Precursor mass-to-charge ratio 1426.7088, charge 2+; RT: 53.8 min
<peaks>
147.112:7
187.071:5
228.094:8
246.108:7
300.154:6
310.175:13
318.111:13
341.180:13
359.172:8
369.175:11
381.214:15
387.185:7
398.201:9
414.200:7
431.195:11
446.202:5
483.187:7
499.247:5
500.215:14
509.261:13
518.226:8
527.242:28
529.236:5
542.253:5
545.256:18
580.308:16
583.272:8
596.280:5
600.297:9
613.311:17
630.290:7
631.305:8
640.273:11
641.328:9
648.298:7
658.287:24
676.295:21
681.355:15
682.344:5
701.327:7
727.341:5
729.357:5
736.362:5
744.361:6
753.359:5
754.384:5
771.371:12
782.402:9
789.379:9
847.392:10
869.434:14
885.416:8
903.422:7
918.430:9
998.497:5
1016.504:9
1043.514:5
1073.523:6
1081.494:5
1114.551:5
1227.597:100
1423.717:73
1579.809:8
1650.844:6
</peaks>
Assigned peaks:
| m/z | ion |
|---|---|
| 147.112 | y1 +K |
| 310.175 | y2 +Y |
| 381.214 | y3 +A |
| 580.308 | y5 +AQ |
| 681.355 | y6 +T |
| 782.402 | y7 +T |
| 869.434 | y8 +S |
| 1073.523 | y10 +GF |
| 1227.597 | y12 +PG |
| 1423.717 | y14 +PV |
| 1579.809 | y16 +GV |
| 1650.844 | y17 +A |
| 246.108 | b3 +SAS |
| 545.256 | b6 +LGE |
| 676.295 | b7 +M |
| 789.379 | b8 +I |
| 903.422 | b10 +GG |
| 1016.504 | b11 +L |
| 228.094 | b3-H2O |
| 341.180 | b4-H2O |
| 398.201 | b5-H2O |
| 527.242 | b6-H2O |
| 658.287 | b7-H2O |
| 771.371 | b8-H2O |
| 885.416 | b10-H2O |
| 998.497 | b11-H2O |
| 648.298 | a7 |
| 187.071 | GE internal |
| 300.154 | LGE internal |
| 318.111 | GEM internal |
| 359.172 | MIGG internal |
| 387.185 | SLGE internal |
| 431.195 | LGEM internal |
| 446.202 | PGGFS internal |
Candidate peptides:
  SASLGEMIGGLADAGVPVPGGFSTTAQAYK (confidence 99%)
Mods: none
Molecular formula: C125H198N32O42S
Explained intensity: 70%
Backbone bonds with an ion: 18 of 29
Neutral mass: 2851.403 Da
Order not fixed by the main ion series: S1-S3, L4-E6, A12-D13, G15-V16, P17-V18, P19-G20, G21-F22, A26-Q27

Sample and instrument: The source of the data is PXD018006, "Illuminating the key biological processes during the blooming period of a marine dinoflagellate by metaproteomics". Source species: Prorocentrum donghaiense. Sample details: material: cells (field phytoplankton); setting: coastal sea, dinoflagellate bloom area; extract: tryptic peptides, high-pH reversed-phase fraction. Peptides were produced with trypsin as the protease. Data were collected with HCD fragmentation on Q Exactive HF.